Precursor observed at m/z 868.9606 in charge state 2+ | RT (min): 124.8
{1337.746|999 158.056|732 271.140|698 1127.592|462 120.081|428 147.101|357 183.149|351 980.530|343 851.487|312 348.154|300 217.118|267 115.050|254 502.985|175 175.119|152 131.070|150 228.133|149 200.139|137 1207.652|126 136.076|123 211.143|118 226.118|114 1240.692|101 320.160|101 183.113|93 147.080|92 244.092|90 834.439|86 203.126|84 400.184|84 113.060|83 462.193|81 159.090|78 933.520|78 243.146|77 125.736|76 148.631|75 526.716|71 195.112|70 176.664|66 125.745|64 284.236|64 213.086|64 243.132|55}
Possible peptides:
* [Carbamyl]-NLEPLFETYLSVLR [0.85]
Mods: carbamylation on the N-terminus | Precursor error: -4.5 ppm | Explained intensity: 59% | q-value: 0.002 | Protein match: Keratin, type II cytoskeletal 4 (KRT4, P19013) | Location: 183-196 | Protein's organism: Homo sapiens
Ions assigned: 175.119 y1; 851.487 y7; 980.530 y8; 1127.592 y9; 1240.692 y10; 1337.746 y11; 158.056 b1; 271.140 b2; 400.184 b3; 243.146 a2; 183.149 internal PL-CO; 211.143 internal PL; 243.132 internal LE; 120.081 immonium F; 136.076 immonium Y

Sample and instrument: Species listed for the study: Mycobacterium tuberculosis and Homo sapiens. The sample: extract: FASP tryptic digest. Proteins were proteolysed with trypsin. The measurements used Q Exactive as the mass spectrometer and HCD for fragmentation.